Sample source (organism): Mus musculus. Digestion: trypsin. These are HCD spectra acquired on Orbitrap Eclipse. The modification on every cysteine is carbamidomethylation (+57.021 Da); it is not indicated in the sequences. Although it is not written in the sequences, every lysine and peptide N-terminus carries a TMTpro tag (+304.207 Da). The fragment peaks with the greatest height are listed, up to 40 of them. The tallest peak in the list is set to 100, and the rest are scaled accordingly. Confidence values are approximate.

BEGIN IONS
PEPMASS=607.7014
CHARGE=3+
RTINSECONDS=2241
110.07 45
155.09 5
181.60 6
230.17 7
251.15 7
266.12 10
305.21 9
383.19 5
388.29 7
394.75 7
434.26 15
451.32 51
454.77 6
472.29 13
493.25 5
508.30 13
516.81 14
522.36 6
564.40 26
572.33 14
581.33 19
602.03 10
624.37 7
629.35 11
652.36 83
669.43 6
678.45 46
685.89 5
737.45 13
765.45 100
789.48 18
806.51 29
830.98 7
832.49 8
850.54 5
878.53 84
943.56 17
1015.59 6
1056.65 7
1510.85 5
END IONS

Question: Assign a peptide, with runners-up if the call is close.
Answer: EFAILHQNLK (confident)

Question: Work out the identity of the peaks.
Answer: 451.32 (y1); 564.40 (y2); 678.45 (y3); 806.51 (y4); 943.56 (y5); 472.29 (y5^2); 1056.65 (y6); 434.26 (b1); 581.33 (b2); 652.36 (b3); 765.45 (b4); 878.53 (b5); 1015.59 (b6); 508.30 (b6^2); 572.33 (b7^2); 629.35 (b8^2); 685.89 (b9^2); 789.48 (y4-NH3); 624.37 (a3); 737.45 (a4); 850.54 (a5); 602.03 (p-NH3^3); 251.15 (internal LH); 266.12 (internal HQ); 493.25 (internal LHQN); 110.07 (H immonium); 305.21 (cleaved tag)

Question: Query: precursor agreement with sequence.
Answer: The calculated value is m/z 607.7008, and the resulting error is +1.0 ppm.

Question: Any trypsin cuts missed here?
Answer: Missed sites: 0.

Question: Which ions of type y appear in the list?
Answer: y1, y2, y3, y4, y5 and y6.